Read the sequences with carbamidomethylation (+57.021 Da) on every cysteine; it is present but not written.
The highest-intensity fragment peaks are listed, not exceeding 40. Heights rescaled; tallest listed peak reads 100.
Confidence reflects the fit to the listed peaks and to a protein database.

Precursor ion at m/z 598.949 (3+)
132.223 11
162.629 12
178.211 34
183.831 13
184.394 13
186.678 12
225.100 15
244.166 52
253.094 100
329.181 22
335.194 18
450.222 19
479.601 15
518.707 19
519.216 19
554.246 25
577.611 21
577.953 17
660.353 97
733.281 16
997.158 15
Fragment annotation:
- 335.19: y3 +TSK
- 450.22: y4 +D
- 660.35: y6 +PI
- 253.09: b2 +DH
- 518.71: b8²⁺
- 225.10: a2
Best match: DHIQEHM(ox)EVPIDTSK
How sure: probable
Monoisotopic mass: 1793.8254 Da | Intensity explained: 47% | Bond coverage: 5 of 14 | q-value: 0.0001 | Residues the ladder does not order: D1-H2, I3-E8, P10-I11, T13-K15

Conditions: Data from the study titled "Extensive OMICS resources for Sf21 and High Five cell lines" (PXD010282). The study's record names Spodoptera frugiperda and Trichoplusia ni. Conditions of this sample: strain: High Five; material: cells; extract: tryptic peptides, high pH reversed-phase prefractionated; method: MaxQuant Andromeda peak list, HCD FTMS. Digestion: trypsin. Peaks come from MaxQuant's processed lists, in which most multiply charged fragments are given as 1+.